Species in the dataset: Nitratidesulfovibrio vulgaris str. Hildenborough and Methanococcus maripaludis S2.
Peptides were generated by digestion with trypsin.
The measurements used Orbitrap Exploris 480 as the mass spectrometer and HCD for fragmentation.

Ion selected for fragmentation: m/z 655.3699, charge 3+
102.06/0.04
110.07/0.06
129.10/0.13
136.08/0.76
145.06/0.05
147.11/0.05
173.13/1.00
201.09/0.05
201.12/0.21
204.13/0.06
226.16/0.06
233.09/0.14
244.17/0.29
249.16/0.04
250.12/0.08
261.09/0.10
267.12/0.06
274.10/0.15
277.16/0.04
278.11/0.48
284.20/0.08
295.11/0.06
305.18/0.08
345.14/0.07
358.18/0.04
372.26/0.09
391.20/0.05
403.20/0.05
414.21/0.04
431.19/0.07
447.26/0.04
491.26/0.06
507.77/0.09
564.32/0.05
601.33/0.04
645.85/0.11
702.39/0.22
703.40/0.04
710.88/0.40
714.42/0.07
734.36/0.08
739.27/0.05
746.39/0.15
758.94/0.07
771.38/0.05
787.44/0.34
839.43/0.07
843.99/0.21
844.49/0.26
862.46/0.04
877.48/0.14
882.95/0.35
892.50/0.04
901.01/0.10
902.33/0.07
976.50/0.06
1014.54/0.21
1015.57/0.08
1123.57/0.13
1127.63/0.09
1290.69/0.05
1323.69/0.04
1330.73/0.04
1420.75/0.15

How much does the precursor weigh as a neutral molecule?
Computed: 1963.088 Da. Method: (m/z − 1.00728) × 3.

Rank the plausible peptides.
YNLGLLYLHYLNDKPK 0.90

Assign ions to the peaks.
110.07 is Imm-H | 129.10 is y1-18 | 136.08 is Imm-Y | 147.11 is y1 | 226.16 is y2-18 | 244.17 is y2 | 249.16 is internal-LY-28 | 250.12 is a2 | 261.09 is b2-17 | 277.16 is internal-LY | 278.11 is b2 | 284.20 is internal-LGL | 358.18 is internal-NDK | 372.26 is y3 | 391.20 is b3 | 414.21 is internal-YLH | 431.19 is b4-17 | 447.26 is internal-GLLY | 507.77 is y8^2 | 564.32 is y9^2 | 601.33 is y5 | 645.85 is y10^2 | 702.39 is y11^2 | 714.42 is y6 | 758.94 is y12^2 | 787.44 is y13^2 | 843.99 is y14^2 | 844.49 is y14^2 isotope | 877.48 is y7 | 892.50 is y15-17^2 | 901.01 is y15^2 | 1014.54 is y8 | 1127.63 is y9 | 1290.69 is y10
Probably co-isolated: SISGEAPSIFNKGWWTGK (3+, m/z 655.67): 201.12 is b2 | 204.13 is y2 | 305.18 is y3 | 491.26 is y4 | 734.36 is y6 | 862.46 is y7 | 976.50 is y8 | 1123.57 is y9 | 1323.69 is y11 | 1420.75 is y12